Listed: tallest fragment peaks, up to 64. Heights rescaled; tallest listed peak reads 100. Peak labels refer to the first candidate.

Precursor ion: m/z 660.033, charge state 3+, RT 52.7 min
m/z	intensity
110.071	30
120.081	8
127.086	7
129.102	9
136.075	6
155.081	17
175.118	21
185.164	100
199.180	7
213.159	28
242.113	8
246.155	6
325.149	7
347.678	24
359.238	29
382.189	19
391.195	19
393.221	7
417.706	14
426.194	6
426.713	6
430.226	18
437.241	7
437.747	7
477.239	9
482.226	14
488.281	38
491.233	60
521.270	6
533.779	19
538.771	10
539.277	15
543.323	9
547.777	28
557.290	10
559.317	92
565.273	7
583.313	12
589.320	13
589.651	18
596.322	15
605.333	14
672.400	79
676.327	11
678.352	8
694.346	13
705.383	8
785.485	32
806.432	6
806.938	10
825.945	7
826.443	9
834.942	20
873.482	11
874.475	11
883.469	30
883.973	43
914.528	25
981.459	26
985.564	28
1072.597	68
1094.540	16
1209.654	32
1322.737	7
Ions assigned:
y1	175.118
y2	246.155
y3	359.238
y4	488.281
y5	559.317
y6	672.400
y7	785.485
y8	914.528
y9	985.564
y10	1072.597
y11	1209.654
y11^2	605.333
y12	1322.737
y15^2	806.432
y16^2	834.942
y17^2	883.469
y17^3	589.320
b2	213.159
y11-H2O^2	596.322
y16-H2O^2	825.945
y17-H2O^2	874.475
a2	185.164
PG-CO internal	127.086
PG internal	155.081
PGS internal	242.113
PGSTTL internal	557.290
imm. H	110.071
y17^3+i	589.651
y15^2+i	806.938
y16-H2O^2+i	826.443
y17^2+i	883.973
Peptide: LVPGSTTLHSAEILAEIAR
How sure: secure, 99%
Elemental formula: C87H148N24O28 | Explained intensity: 66% | Cleavages seen: 15 of 18 | Organism: Homo sapiens | Neutral mass: 1977.077 Da | Residues the ladder does not order: L1-V2, S5-T7

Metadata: The sample was prepared from Homo sapiens. Precursor fragmentation: HCD.